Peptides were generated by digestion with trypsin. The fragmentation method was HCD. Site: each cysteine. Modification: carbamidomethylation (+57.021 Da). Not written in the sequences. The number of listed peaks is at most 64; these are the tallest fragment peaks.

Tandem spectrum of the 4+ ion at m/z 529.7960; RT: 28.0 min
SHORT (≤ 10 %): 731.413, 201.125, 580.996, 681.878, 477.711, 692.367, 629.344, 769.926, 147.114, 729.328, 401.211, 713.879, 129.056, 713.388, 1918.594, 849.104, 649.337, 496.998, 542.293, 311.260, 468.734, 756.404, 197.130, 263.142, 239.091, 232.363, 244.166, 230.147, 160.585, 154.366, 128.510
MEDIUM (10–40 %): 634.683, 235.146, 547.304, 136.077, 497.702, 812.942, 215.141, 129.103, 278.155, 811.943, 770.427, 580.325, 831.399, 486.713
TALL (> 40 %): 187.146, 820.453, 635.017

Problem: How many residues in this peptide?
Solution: Residues: 17.

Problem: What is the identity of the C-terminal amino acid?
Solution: Lysine (K).

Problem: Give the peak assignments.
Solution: 147.114 (y1), 278.155 (y2), 649.337 (y10++), 713.388 (y11++), 769.926 (y12++), 820.453 (y13++), 547.304 (y13+++), 580.325 (y14+++), 634.683 (y15+++), 215.141 (b2), 129.103 (y1-H2O), 811.943 (y13-NH3++), 197.130 (b2-H2O), 187.146 (a2), 201.125 (int. VT), 235.146 (int. YV-CO), 263.142 (int. YV), 136.077 (immonium Y), 635.017 (y15+++ iso1), 770.427 (y12++ iso1)

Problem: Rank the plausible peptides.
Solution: TIYVTLKVNHRRNQDMK (confidence 0.99)

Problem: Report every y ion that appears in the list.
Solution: y1, y2, y10, y11, y12, y13, y14 and y15.

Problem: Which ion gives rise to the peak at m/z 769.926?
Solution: m/z 769.926: y12++, the last 12 residues (LKVNHRRNQDMK), charge 2+.

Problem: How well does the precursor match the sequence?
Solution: Expected m/z 529.7916; deviation +8.4 ppm.